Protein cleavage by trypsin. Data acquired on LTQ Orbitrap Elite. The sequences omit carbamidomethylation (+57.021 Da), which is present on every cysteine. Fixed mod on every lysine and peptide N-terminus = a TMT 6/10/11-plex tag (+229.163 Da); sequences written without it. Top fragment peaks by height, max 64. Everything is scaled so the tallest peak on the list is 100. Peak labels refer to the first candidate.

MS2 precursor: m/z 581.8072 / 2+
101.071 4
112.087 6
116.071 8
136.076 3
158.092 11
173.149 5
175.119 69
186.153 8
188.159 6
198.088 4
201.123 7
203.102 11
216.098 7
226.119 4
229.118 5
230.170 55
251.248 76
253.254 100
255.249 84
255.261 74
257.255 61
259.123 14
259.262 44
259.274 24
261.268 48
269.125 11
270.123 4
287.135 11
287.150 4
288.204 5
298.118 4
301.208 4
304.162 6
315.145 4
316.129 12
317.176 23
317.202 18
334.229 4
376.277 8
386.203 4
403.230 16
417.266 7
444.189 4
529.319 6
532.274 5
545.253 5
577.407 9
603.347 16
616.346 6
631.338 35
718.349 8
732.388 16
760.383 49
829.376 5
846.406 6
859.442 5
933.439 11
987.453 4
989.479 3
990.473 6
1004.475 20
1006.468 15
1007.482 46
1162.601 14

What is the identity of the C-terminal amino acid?
Arginine (R)

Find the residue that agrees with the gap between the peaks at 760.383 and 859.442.
A difference of 99.059 is observed; it matches valine (V), residue mass 99.068.

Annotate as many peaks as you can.
Imm-Q = 101.071 | Imm-R-NH3 = 112.087 | y1-NH3 = 158.092 | y1 = 175.119 | whole tag = 230.170 | y2-NH3 = 287.135 | y2 = 304.162 | b1 = 317.202 | y3-NH3 = 386.203 | y3 = 403.230 | a2 = 417.266 | int(QWE) = 444.189 | y4 = 532.274 | a3 = 603.347 | b3 = 631.338 | y5 = 718.349 | a4 = 732.388 | b4 = 760.383 | y6-NH3 = 829.376 | y6 = 846.406 | b5 = 859.442 | parent = 1162.601

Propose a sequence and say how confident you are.
SQWEVER (99%)

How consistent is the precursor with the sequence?
The m/z calculates to 581.8063, so the error is +1.5 ppm.

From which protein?
Striatin 1/3/4 (MGAL_10B040147, A0A8B6GH05), residues 58 to 64.

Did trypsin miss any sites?
Count: 0.

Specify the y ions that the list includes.
y1, y2, y3, y4, y5 and y6.